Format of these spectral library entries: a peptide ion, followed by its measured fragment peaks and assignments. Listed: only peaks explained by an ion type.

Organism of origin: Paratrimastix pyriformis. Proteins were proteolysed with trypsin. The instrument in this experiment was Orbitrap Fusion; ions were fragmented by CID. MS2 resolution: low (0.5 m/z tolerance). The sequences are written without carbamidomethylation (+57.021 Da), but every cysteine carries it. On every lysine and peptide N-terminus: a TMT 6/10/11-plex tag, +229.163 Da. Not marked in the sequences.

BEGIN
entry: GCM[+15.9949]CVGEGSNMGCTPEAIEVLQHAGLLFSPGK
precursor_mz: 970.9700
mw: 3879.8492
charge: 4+
       质荷比       相对强度         归属
================================
     376.3          6         y1
     530.3         56         y3
     531.3         20    y3 iso1
     617.3         30         y4
     618.3         13    y4 iso1
     714.9         17      b11²⁺
     764.5         24         y5
     765.6         10    y5 iso1
     853.3          7         b5
     910.4          6         b6
    1039.4          4         b7
    1118.9        100 y19²⁺ or y9
    1227.6          9      y21²⁺
END
Assignment confidence: 0.98